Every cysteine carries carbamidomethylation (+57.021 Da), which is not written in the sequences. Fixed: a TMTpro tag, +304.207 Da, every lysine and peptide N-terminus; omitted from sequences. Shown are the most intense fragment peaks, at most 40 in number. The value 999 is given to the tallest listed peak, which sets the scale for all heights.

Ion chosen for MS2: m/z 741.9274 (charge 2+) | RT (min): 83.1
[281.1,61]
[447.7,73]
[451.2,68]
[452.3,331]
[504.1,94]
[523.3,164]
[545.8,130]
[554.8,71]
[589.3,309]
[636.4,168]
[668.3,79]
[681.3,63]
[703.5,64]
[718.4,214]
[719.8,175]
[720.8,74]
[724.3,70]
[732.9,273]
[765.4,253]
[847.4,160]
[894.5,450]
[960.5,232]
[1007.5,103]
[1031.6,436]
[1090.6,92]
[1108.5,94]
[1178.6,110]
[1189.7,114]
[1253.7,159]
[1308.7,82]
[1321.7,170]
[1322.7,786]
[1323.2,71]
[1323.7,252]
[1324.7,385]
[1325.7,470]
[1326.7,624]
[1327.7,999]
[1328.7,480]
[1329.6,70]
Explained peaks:
* 589.3 = y5
* 718.4 = y6 +E
* 847.4 = y7 +E
* 960.5 = y8 +I
* 1031.6 = y9 +A
* 452.3 = b1 +F
* 523.3 = b2 +A
* 636.4 = b3 +I
* 765.4 = b4 +E
* 894.5 = b5 +E
* 1007.5 = b6 +L
* 1108.5 = b7 +T
* 1308.7 = b9 +VT
* 1090.6 = b7-H2O
* 1189.7 = b8-H2O
* 732.9 = p-H2O(2+)
Best match: FAIEELTVTR
P(correct): 0.99
Modifications: only the fixed ones | Molecular formula: C61[13C]7H112N14[15N]2O20 | Calculated mass: 1481.8414 Da | Bonds covered: 8 of 9 | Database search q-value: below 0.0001 | Source protein: Aldehyde dehydrogenase (KY5_0939c, A0A291Q385) | Observed mass: 1481.840 Da

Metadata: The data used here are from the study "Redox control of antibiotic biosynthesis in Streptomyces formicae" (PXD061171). The sample was prepared from Streptomyces formicae. Conditions of this sample: material: whole-cell biomass; medium: SFM agar; time: 5 days growth. Enzyme: trypsin. Fragmentation was carried out by CID, with Orbitrap Eclipse as the instrument. Low-resolution MS/MS; allow 0.5 m/z on fragment masses.